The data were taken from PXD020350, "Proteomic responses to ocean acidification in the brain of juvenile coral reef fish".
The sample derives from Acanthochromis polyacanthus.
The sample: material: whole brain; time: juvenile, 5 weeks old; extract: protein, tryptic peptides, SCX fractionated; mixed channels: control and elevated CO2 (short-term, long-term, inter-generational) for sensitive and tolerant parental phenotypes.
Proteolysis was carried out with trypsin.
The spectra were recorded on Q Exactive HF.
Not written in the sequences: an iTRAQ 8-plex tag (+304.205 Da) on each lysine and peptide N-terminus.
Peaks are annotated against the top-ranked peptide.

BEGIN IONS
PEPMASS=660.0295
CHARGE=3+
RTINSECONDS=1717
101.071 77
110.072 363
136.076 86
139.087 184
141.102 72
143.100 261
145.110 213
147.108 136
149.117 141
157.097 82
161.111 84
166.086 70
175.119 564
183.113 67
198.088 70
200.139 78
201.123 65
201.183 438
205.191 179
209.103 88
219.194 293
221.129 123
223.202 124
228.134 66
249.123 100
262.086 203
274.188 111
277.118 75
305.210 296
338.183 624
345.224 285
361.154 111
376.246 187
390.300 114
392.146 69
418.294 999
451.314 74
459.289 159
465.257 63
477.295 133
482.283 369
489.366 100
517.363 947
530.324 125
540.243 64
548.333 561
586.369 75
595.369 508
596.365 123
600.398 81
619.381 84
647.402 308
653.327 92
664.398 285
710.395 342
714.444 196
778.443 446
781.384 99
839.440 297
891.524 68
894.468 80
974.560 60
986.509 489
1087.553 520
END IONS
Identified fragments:
y1 +R 175.119
y2 +V 274.188
y3 +A 345.224
y4 +H 482.283
y5 +I 595.369
y6 +D 710.395
y7 +E 839.440
y8 +F 986.509
y9 +T 1087.553
b1 +L 418.294
b2 +V 517.363
b3 +M[Oxidation] 664.398
b4 +N 778.443
b5 +L 891.524
y4-NH3 465.257
b3-CH4SO 600.398
b4-CH4SO 714.444
b6-H2O 974.560
a1 390.300
a2 489.366
internal NL-CO 200.139
internal HA 209.103
internal TF-CO 221.129
internal NL 228.134
internal TF 249.123
internal M[Oxidation]N 262.086
internal FE 277.118
internal VM[Oxidation]N 361.154
internal FED 392.146
imm(H) 110.072
tag ion 305.210
Shortlist:
1) LVM[Oxidation]NLTFEDIHAVR - 99%
PTMs: oxidation on M3
Calculated monoisotopic mass: 1977.0660 Da
Error: +0.3 ppm
Explained intensity: 61%
Bonds covered: 13 of 13
Protein: Cellular retinoic acid-binding protein 1 (A0A3Q1GP87)
Order taken from the database: none